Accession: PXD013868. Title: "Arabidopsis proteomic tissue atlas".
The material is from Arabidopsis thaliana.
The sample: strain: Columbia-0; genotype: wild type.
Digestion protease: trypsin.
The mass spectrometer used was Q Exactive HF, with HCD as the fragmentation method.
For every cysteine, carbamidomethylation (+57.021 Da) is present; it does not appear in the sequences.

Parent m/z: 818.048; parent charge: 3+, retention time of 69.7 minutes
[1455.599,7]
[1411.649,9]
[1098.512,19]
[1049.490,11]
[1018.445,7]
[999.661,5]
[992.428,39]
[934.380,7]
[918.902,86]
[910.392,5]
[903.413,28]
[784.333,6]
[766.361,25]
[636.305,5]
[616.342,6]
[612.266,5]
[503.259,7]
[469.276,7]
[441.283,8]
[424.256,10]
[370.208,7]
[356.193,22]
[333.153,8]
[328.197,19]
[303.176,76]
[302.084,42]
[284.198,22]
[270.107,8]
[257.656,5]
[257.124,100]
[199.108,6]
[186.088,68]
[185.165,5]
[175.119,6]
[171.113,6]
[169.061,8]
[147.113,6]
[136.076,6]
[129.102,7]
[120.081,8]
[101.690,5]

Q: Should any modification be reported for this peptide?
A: No, there is none to report.

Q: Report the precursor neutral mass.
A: 2451.122 Da, found by subtracting 1.00728 from the m/z and multiplying the difference by 3.

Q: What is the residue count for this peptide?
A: It contains 22 residues.

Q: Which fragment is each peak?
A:
- b3, 257.124
- y16++, 918.902
- y2, 303.176
- b2, 186.088
- y17++, 992.428
- y7, 903.413
- y6, 766.361
- internal AVL, 284.198
- b4, 356.193
- y19++, 1098.512
- a4, 328.197
- immonium F, 120.081
- internal PGD, 270.107
- b2-NH3, 169.061
- a5, 441.283
- b5, 469.276
- y8, 1018.445
- internal AV, 171.113
- immonium Y, 136.076
- y1, 175.119
- b6, 616.342
- y13++, 784.333
- y16-NH3++, 910.392

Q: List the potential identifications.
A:
  GQAVLFPGDLSYADDHPNHDQR (confidence 99%)

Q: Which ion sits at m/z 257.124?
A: The peak at m/z 257.124 is the ion b3, which here means the first 3 residues (GQA), charge 1+.